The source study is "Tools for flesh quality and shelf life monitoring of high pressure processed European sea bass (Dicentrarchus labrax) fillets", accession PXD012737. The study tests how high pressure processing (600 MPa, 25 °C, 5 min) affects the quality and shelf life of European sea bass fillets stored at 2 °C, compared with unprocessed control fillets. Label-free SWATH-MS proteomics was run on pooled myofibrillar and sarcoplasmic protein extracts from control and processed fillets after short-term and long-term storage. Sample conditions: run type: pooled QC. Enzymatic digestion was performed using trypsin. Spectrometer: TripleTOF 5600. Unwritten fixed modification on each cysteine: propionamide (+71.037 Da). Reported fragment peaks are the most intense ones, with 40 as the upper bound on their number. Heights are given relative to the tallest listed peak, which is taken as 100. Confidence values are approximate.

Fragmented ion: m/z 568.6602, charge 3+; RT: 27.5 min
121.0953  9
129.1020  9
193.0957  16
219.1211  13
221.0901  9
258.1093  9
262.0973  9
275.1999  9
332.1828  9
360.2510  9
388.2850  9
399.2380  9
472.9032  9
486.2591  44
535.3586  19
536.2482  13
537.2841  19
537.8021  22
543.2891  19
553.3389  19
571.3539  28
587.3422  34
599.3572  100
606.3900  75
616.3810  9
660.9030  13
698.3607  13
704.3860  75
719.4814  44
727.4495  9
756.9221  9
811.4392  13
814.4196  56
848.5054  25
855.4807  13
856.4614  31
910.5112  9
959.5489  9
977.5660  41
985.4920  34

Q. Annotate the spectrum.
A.
mz,ion
388.2850,y3 +LKK
535.3586,y4 +F
606.3900,y5 +A
719.4814,y6 +I
360.2510,y6++
977.5660,y8 +EE
399.2380,b3 +RIE
486.2591,b4 +S
599.3572,b5 +L
856.4614,b7 +QE
985.4920,b8 +E
129.1020,y1-H2O
959.5489,y8-H2O
571.3539,a5
258.1093,internal QE

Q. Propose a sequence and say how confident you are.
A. RIESLQEEIAFLKK
Match probability: 0.99